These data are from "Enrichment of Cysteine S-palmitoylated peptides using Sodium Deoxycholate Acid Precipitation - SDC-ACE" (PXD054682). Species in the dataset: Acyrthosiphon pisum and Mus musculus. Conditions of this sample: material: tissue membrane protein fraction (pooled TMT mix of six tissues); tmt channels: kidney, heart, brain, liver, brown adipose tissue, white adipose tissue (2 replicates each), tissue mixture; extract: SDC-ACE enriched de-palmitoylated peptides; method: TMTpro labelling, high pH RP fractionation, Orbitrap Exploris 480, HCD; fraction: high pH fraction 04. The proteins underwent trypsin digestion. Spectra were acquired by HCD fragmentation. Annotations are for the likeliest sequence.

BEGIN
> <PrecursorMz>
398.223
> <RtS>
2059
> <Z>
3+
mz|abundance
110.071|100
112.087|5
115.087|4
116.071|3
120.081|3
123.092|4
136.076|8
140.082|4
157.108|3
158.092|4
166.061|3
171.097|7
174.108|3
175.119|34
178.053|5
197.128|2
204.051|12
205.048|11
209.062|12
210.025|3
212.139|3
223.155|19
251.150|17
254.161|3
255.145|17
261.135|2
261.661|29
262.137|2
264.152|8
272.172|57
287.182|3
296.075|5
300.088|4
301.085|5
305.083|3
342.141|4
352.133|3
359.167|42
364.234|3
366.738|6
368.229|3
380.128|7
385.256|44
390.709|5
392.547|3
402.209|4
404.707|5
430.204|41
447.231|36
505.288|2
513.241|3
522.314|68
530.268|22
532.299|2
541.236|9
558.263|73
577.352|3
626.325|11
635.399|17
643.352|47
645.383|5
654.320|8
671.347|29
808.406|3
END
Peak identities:
175.12  y1
272.17  y2
385.26  y3
522.31  y4
261.66  y4^2
635.40  y5
359.17  b3
430.20  b4
558.26  b5
671.35  b6
808.41  b7
404.71  b7^2
157.11  y1-H2O
158.09  y1-NH3
254.16  y2-H2O
255.15  y2-NH3
368.23  y3-NH3
505.29  y4-NH3
342.14  b3-NH3
541.24  b5-NH3
654.32  b6-NH3
402.21  a4
530.27  a5
643.35  a6
392.55  precursor-NH3^3
223.16  internal IH-CO
251.15  internal IH
364.23  internal IHI
110.07  imm. H
112.09  imm. R-NH3
Proposed sequence: RSDAQIHIPR
Confidence: 99%
Not ruled out: none close
Formula: C50H85N19O15
Calculated mass: 1191.6473 Da
Intensity explained: 78%
Residues the ladder does not order: R1-D3